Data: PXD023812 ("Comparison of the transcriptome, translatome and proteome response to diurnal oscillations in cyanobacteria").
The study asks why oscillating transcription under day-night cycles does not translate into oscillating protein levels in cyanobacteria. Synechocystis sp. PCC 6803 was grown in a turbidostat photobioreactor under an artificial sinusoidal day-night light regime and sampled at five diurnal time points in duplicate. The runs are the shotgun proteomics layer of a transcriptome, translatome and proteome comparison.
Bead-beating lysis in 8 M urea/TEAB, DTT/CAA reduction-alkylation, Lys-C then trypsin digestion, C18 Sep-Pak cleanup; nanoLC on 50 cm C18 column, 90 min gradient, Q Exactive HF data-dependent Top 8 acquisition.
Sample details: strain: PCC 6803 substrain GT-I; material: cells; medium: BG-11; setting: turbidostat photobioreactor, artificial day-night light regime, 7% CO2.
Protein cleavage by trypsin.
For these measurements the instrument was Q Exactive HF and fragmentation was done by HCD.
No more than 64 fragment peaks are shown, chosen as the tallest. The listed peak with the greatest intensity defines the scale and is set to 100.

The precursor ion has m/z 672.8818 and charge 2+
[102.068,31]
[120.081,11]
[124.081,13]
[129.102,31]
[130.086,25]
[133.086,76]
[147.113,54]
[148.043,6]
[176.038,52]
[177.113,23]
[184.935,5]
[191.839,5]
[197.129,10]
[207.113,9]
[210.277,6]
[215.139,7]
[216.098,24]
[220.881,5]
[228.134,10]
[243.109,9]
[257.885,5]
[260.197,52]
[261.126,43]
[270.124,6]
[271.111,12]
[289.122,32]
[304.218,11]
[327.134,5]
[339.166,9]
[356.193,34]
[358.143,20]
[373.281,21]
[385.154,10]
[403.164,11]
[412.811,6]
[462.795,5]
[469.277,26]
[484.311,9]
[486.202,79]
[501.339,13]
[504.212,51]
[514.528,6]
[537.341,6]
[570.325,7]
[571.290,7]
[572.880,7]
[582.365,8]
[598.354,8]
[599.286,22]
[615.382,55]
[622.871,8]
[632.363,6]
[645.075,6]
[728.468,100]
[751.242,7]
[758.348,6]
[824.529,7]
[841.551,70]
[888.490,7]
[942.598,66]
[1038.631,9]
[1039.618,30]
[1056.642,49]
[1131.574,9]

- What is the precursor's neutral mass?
  1343.749 Da. Working: subtract the proton mass 1.00728 from the m/z, then multiply by 2.

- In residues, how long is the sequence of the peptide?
  11 residues.

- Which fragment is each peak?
  147.113 -> y1 +K, 260.197 -> y2 +L, 373.281 -> y3 +I, 501.339 -> y4 +Q, 615.382 -> y5 +N, 728.468 -> y6 +L, 841.551 -> y7 +L, 942.598 -> y8 +T, 1056.642 -> y9 +N, 176.038 -> b1 +[Formyl]-M[Oxidation], 289.122 -> b2 +L, 403.164 -> b3 +N, 504.212 -> b4 +T, 129.102 -> y1-H2O, 130.086 -> y1-NH3, 484.311 -> y4-NH3, 598.354 -> y5-NH3, 824.529 -> y7-NH3, 462.795 -> y8-H2O(2+), 1038.631 -> y9-H2O, 1039.618 -> y9-NH3, 271.111 -> b2-H2O, 339.166 -> b3-CH4SO, 385.154 -> b3-H2O, 486.202 -> b4-H2O, 599.286 -> b5-H2O, 148.043 -> a1, 261.126 -> a2, 197.129 -> int. TL-H2O, 215.139 -> int. TL, 216.098 -> int. NT, 228.134 -> int. LN, 243.109 -> int. NQ, 356.193 -> int. LNQ, 469.277 -> int. LLNQ

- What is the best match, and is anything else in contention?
  [Formyl]-M[Oxidation]LNTLLNQILK (confidence 0.90)

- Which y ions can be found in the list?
  y1, y2, y3, y4, y5, y6, y7, y8 and y9.

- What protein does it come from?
  Cation or drug efflux system protein (slr0794, Q55935), residues 1 to 11.